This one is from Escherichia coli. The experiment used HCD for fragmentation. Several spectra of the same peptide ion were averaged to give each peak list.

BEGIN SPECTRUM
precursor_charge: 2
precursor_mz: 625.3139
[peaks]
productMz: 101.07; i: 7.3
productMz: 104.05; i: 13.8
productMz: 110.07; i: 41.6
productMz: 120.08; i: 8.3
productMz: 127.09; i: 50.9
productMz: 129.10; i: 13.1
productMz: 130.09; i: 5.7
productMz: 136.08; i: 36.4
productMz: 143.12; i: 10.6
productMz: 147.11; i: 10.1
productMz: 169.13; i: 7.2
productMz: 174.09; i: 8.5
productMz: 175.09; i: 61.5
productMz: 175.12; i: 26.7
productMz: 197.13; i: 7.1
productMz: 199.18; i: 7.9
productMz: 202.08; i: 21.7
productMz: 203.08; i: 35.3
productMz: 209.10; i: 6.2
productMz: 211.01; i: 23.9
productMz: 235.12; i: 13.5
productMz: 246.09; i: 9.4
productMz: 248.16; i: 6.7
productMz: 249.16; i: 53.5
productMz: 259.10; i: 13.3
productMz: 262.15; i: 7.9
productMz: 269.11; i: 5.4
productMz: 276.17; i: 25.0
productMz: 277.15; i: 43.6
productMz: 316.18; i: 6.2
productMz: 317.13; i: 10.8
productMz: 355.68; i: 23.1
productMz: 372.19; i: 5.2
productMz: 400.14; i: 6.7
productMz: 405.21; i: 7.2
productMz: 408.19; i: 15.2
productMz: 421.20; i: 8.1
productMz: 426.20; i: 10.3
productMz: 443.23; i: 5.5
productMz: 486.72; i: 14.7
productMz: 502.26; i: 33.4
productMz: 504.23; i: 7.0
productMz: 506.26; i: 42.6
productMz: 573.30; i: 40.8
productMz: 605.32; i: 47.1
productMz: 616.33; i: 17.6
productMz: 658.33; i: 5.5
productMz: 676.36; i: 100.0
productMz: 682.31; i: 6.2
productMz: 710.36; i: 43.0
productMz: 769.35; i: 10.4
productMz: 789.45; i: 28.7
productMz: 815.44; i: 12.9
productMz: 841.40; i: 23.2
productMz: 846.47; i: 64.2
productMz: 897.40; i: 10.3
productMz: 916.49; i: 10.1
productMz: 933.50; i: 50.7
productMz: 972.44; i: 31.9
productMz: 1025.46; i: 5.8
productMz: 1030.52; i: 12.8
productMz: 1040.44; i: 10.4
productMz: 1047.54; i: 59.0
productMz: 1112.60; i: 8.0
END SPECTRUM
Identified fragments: {"175.12": "y(1) +R", "276.17": "y(2) +T", "405.21": "y(3) +E", "506.26": "y(4) +T", "605.32": "y(5) +V", "676.36": "y(6) +A", "789.45": "y(7) +L", "846.47": "y(8) +G", "933.50": "y(9) +S", "1047.54": "y(10) +N", "203.08": "b(2) +AM", "317.13": "b(3) +N", "1030.52": "y(10)-NH3", "175.09": "a(2)", "174.09": "internal-NS-CO", "202.08": "internal-NS", "246.09": "internal-MN", "259.10": "internal-NSG", "372.19": "internal-NSGL", "104.05": "M immonium"}
Likeliest peptide: AMNSGLAVTETR
Confidence: 0.99
Modifications: none | Molecular formula: C50H88N16O19S | Monoisotopic mass: 1248.6132 Da | Order taken from the database: A1-M2